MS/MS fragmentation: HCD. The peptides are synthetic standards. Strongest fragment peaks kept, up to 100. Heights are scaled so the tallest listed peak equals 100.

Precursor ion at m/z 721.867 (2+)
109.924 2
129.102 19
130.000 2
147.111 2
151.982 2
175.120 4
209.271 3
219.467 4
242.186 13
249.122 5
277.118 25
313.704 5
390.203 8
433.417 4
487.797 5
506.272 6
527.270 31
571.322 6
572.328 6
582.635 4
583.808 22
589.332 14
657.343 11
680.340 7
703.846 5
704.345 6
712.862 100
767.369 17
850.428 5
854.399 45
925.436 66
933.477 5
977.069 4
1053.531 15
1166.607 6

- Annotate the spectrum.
  prec-H2O++: 712.862
y9: 925.436
y8: 854.399
y10++: 527.270
b2: 277.118
y11++: 583.808
y7: 767.369
y10: 1053.531
b5: 589.332
int(LK): 242.186
y12++: 657.343
b3: 390.203
y6: 680.340
y11: 1166.607
y4: 506.272
b5-H2O: 571.322
a2: 249.122
b8: 850.428
y1: 175.120

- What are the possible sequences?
  EFLKASSSSPYAR (99%)

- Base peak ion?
  For m/z 712.862, the assignment is prec-H2O++: the whole peptide after loss of water.

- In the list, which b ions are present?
  b2, b3, b5 and b8.